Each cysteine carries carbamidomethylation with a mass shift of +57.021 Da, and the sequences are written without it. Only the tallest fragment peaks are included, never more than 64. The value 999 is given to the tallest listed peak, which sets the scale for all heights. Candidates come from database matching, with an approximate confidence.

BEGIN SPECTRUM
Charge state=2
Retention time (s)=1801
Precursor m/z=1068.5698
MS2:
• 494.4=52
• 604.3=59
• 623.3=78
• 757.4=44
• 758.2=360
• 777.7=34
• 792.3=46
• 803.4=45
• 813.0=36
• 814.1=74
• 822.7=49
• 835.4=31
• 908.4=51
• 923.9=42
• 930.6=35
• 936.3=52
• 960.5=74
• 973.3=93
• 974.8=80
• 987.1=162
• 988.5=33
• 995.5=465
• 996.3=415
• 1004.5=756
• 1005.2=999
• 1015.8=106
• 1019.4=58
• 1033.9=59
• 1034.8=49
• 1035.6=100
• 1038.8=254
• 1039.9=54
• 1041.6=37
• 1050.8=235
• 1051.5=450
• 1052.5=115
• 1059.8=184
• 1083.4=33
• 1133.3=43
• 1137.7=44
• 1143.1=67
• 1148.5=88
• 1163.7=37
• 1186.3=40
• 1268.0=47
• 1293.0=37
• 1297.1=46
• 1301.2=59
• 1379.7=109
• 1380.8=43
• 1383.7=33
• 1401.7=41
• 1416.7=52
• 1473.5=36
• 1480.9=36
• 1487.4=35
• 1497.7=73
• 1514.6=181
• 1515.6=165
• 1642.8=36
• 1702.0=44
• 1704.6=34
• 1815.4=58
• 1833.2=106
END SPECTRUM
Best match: FRPLNESEVNRGDKYIAK
Chance of being right: 0.98
Calculated mass: 2135.1124 Da; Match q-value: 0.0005; Residues whose order the peaks leave open: F1-E6, S7-E8, V9-D13, Y15-K18
Fragment annotation: 494.4 (y4); 1163.7 (y10); 1379.7 (y12); 757.4 (b6); 973.3 (b8); 1514.6 (b13); 758.2 (b13²⁺); 1642.8 (b14); 604.3 (y5-H2O); 1497.7 (b13-NH3); 995.5 (b17²⁺ or y17²⁺); 1059.8 (p-H2O²⁺); 1380.8 (y12 13C); 1515.6 (b13 13C)

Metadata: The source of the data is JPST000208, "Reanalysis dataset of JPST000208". Source species: Homo sapiens. Recorded for this sample: material: cultured cells; health: colorectal cancer; mixed cell lines: SW480 (non-metastatic) and SW620 (metastatic). The proteins had been digested by trypsin. Acquired on LTQ Orbitrap Velos. The fragment scans are low resolution (about ±0.5 m/z).